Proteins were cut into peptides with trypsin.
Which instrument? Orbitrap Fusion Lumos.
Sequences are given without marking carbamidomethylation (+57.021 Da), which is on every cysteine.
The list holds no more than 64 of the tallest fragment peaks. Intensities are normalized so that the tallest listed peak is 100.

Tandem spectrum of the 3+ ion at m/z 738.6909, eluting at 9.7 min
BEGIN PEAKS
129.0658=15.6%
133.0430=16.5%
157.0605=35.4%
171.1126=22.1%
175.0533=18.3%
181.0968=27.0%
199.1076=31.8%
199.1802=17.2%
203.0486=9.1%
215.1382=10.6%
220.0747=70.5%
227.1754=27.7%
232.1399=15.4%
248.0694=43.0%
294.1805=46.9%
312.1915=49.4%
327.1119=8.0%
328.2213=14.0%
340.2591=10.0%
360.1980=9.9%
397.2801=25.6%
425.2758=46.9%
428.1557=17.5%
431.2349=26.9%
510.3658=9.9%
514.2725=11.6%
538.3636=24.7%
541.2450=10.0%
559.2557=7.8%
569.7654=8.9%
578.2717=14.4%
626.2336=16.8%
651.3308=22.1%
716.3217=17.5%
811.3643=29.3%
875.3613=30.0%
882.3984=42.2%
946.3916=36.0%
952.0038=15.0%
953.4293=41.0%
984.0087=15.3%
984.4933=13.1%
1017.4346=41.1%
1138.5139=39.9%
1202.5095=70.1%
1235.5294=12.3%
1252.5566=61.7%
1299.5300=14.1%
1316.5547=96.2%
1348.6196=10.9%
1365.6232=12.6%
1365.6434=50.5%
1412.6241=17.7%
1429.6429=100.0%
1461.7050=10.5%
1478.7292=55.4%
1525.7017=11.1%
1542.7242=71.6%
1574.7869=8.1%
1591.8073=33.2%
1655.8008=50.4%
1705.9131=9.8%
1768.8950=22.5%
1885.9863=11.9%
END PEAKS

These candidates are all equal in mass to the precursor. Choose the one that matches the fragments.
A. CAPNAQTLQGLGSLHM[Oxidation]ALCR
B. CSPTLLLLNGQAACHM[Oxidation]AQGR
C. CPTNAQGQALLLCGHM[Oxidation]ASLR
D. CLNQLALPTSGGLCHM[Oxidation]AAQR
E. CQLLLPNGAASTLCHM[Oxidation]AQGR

CSPTLLLLNGQAACHM[Oxidation]AQGR (B).

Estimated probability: 99%
Assignments: 1429.6429 y13 | 1316.5547 y12 | 1542.7242 y14 | 220.0747 a2 | 1202.5095 y11 | 1252.5566 y12-CH4SO | 1478.7292 y14-CH4SO | 1365.6434 y13-CH4SO | 1655.8008 y15 | 312.1915 int. PTL | 425.2758 int. PTLL | 294.1805 int. PTL-H2O | 248.0694 b2 | 882.3984 y8-CH4SO | 1017.4346 y9 | 953.4293 y9-CH4SO | 1138.5139 y11-CH4SO | 946.3916 y8 | 1591.8073 y15-CH4SO | 199.1076 int. PT | 875.3613 y7 | 811.3643 y7-CH4SO | 227.1754 int. LL | 181.0968 int. PT-H2O | 431.2349 y4 | 1768.8950 y16 | 651.3308 y6-CH4SO | 171.1126 int. PT-CO | 1412.6241 y13-NH3 | 428.1557 b4-H2O | 199.1802 int. LL-CO | 133.0430 a1 | 232.1399 y2 | 984.0087 y18++ | 952.0038 y18-CH4SO++ | 578.2717 y5 | 1299.5300 y12-NH3 | 328.2213 int. TLL | 514.2725 y5-CH4SO | 1525.7017 y14-NH3 | 215.1382 int. TL | 340.2591 int. LLL | 541.2450 b5-H2O | 360.1980 y3 | 327.1119 b3-H2O | 559.2557 b5